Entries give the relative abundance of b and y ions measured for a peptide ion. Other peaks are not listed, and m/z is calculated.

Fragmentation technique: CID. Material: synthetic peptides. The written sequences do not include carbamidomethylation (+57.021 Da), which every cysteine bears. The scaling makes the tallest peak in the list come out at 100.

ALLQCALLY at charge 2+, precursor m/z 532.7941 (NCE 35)
- 883.507[100.0%] (b8)
- 880.460[0.8%] (y7)
- 770.423[76.9%] (b7)
- 767.376[5.0%] (y6)
- 657.339[9.3%] (b6)
- 639.317[17.2%] (y5)
- 586.302[6.2%] (b5)
- 479.286[6.2%] (y4)
- 426.271[11.7%] (b4)
- 408.249[5.1%] (y3)
- 298.213[4.6%] (b3)
- 295.165[46.0%] (y2)
- 185.128[1.8%] (b2)
- 182.081[44.3%] (y1)

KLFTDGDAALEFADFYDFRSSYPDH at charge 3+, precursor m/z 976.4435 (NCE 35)
- 1919.870[6.0%] (b17)
- 1895.787[1.5%] (y15)
- 1804.843[0.8%] (b16)
- 1766.745[3.5%] (y14)
- 1641.780[2.9%] (b15)
- 1619.676[4.4%] (y13)
- 1548.639[6.2%] (y12)
- 1494.711[14.3%] (b14)
- 1433.612[9.0%] (y11)
- 1400.114[33.3%] (y24²⁺)
- 1386.627[50.9%] (b24²⁺)
- 1379.684[3.8%] (b13)
- 1343.572[53.1%] (y23²⁺)
- 1329.113[0.9%] (b23²⁺)
- 1308.647[5.0%] (b12)
- 1286.544[11.5%] (y10)
- 1280.587[100.0%] (b22²⁺)
- 1270.038[30.2%] (y22²⁺)
- 1219.514[17.8%] (y21²⁺)
- 1199.055[13.9%] (b21²⁺)
- 1162.000[28.0%] (y20²⁺)
- 1161.579[28.0%] (b11)
- 1155.539[5.3%] (b20²⁺)
- 1133.490[6.4%] (y19²⁺)
- 1123.480[14.6%] (y9)
- 1112.023[13.2%] (b19²⁺)
- 1075.976[27.3%] (y18²⁺)
- 1040.458[12.2%] (y17²⁺)
- 1032.536[9.9%] (b10)
- 1008.453[15.4%] (y8)
- 1004.939[4.4%] (y16²⁺)
- 960.439[4.8%] (b17²⁺)
- 948.397[19.6%] (y15²⁺)
- 919.452[11.8%] (b9)
- 883.876[7.4%] (y14²⁺)
- 861.385[7.1%] (y7)
- 848.415[8.0%] (b8)
- 821.393[3.4%] (b15²⁺)
- 810.342[5.8%] (y13²⁺)
- 777.378[14.6%] (b7)
- 774.823[4.8%] (y12²⁺)
- 717.310[23.6%] (y11²⁺)
- 705.284[8.7%] (y6)
- 690.346[0.8%] (b13²⁺)
- 662.351[1.8%] (b6)
- 654.827[1.7%] (b12²⁺)
- 643.775[2.5%] (y10²⁺)
- 618.252[2.7%] (y5)
- 605.329[15.1%] (b5)
- 581.293[1.6%] (b11²⁺)
- 562.244[2.4%] (y9²⁺)
- 531.220[6.5%] (y4)
- 504.730[20.1%] (y8²⁺)
- 490.302[1.9%] (b4)
- 460.230[0.7%] (b9²⁺)
- 431.196[1.2%] (y7²⁺)
- 389.255[3.3%] (b3)
- 389.193[3.3%] (b7²⁺)
- 368.156[25.4%] (y3)
- 353.146[0.5%] (y6²⁺)
- 303.168[0.4%] (b5²⁺)
- 271.104[0.1%] (y2)

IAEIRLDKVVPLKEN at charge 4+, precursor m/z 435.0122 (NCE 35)
- 939.562[0.2%] (b8)
- 926.567[0.1%] (y8)
- 812.475[0.2%] (y14²⁺)
- 811.467[0.5%] (b7)
- 798.472[0.3%] (y7)
- 776.956[0.1%] (y13²⁺)
- 738.469[0.1%] (b13²⁺)
- 712.435[0.3%] (y12²⁺)
- 699.404[1.7%] (y6)
- 696.440[0.1%] (b6)
- 674.422[0.2%] (b12²⁺)
- 617.880[0.3%] (b11²⁺)
- 600.335[17.2%] (y5)
- 583.356[1.4%] (b5)
- 577.843[0.3%] (y10²⁺)
- 569.353[4.3%] (b10²⁺)
- 541.986[100.0%] (y14³⁺)
- 521.301[0.3%] (y9²⁺)
- 519.819[3.6%] (b9²⁺)
- 518.307[46.9%] (y13³⁺)
- 503.282[1.6%] (y4)
- 492.648[0.1%] (b13³⁺)
- 475.293[8.0%] (y12³⁺)
- 470.285[1.1%] (b8²⁺)
- 463.787[6.3%] (y8²⁺)
- 449.950[0.6%] (b12³⁺)
- 437.598[0.1%] (y11³⁺)
- 412.255[1.6%] (b11³⁺)
- 399.740[0.3%] (y7²⁺)
- 390.198[0.8%] (y3)
- 379.905[14.1%] (b10³⁺)
- 350.205[1.7%] (y6²⁺)
- 348.724[0.1%] (b6²⁺)
- 347.869[0.1%] (y9³⁺)
- 346.882[0.3%] (b9³⁺)
- 314.171[0.9%] (b3)
- 313.859[0.9%] (b8³⁺)
- 309.527[0.2%] (y8³⁺)
- 300.671[12.5%] (y5²⁺)
- 292.182[2.0%] (b5²⁺)
- 262.103[0.1%] (y2)
- 252.145[0.1%] (y4²⁺)
- 185.128[3.9%] (b2)
- 133.061[0.1%] (y1)

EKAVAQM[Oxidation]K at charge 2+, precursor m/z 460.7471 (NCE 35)
- 791.444[1.4%] (y7)
- 774.381[7.0%] (b7)
- 663.349[100.0%] (y6)
- 627.346[2.7%] (b6)
- 592.312[38.0%] (y5)
- 499.287[1.6%] (b5)
- 493.244[67.0%] (y4)
- 422.207[10.5%] (y3)
- 396.226[23.7%] (y7²⁺)
- 387.694[2.6%] (b7²⁺)
- 332.178[0.8%] (y6²⁺)
- 329.182[13.0%] (b3)
- 314.177[0.8%] (b6²⁺)
- 294.148[6.6%] (y2)
- 258.145[11.7%] (b2)
- 250.147[0.2%] (b5²⁺)
- 247.126[0.4%] (y4²⁺)
- 147.113[3.1%] (y1)

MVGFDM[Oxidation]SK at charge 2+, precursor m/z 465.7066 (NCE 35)
- 799.365[12.5%] (y7)
- 784.300[0.5%] (b7)
- 700.297[100.0%] (y6)
- 697.268[0.3%] (b6)
- 643.276[4.7%] (y5)
- 550.233[1.7%] (b5)
- 496.207[7.2%] (y4)
- 435.206[2.2%] (b4)
- 400.186[3.0%] (y7²⁺)
- 381.180[2.3%] (y3)
- 350.652[0.3%] (y6²⁺)
- 322.141[0.1%] (y5²⁺)
- 288.138[3.0%] (b3)
- 234.145[0.5%] (y2)
- 231.116[33.9%] (b2)
- 147.113[0.2%] (y1)

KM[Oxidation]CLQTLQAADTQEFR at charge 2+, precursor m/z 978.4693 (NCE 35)
- 1827.836[0.7%] (y15)
- 1781.820[2.7%] (b15)
- 1680.801[12.2%] (y14)
- 1634.751[4.5%] (b14)
- 1520.770[7.4%] (y13)
- 1505.709[1.9%] (b13)
- 1407.686[20.7%] (y12)
- 1377.650[2.4%] (b12)
- 1279.628[35.4%] (y11)
- 1276.602[34.4%] (b11)
- 1178.580[24.9%] (y10)
- 1161.575[8.5%] (b10)
- 1090.538[11.4%] (b9)
- 1065.496[44.2%] (y9)
- 1019.501[10.7%] (b8)
- 937.437[100.0%] (y8)
- 914.422[42.5%] (y15²⁺)
- 891.443[21.8%] (b7)
- 891.413[21.8%] (b15²⁺)
- 866.400[39.9%] (y7)
- 840.904[3.5%] (y14²⁺)
- 795.363[36.6%] (y6)
- 778.359[9.8%] (b6)
- 753.358[2.3%] (b13²⁺)
- 704.347[2.8%] (y12²⁺)
- 689.329[1.6%] (b12²⁺)
- 680.336[88.4%] (y5)
- 677.311[7.7%] (b5)
- 640.318[1.8%] (y11²⁺)
- 581.291[1.1%] (b10²⁺)
- 579.289[10.9%] (y4)
- 549.252[6.5%] (b4)
- 545.773[3.5%] (b9²⁺)
- 533.252[0.9%] (y9²⁺)
- 510.254[1.5%] (b8²⁺)
- 469.222[2.0%] (y8²⁺)
- 451.230[5.2%] (y3)
- 436.168[1.9%] (b3)
- 322.187[9.8%] (y2)